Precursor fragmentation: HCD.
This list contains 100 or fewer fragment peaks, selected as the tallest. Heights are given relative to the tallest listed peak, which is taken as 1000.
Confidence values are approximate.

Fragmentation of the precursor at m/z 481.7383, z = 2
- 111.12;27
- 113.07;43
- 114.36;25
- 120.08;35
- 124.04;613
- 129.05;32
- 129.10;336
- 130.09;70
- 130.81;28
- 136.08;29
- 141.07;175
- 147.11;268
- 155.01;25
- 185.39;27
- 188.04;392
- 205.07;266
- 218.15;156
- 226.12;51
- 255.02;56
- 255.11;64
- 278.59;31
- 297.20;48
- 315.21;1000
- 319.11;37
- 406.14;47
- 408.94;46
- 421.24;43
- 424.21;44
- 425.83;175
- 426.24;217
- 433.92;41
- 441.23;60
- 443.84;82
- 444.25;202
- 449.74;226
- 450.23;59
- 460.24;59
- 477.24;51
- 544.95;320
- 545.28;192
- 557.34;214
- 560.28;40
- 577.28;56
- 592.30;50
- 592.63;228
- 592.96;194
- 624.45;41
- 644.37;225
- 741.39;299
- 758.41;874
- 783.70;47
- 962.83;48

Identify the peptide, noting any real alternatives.
* GM[Oxidation]NSIEPAK - very strong, 99%

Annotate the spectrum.
ion	m/z
y1	147.11
y2	218.15
y3	315.21
y4	444.25
y5	557.34
y6	644.37
y7	758.41
b2	205.07
b3	319.11
b4	406.14
y1-H2O	129.10
y1-NH3	130.09
y3-H2O	297.20
y4-H2O	426.24
y7-NH3	741.39
b2-CH4SO	141.07
b3-CH4SO	255.11
precursor-CH4SO 2+	449.74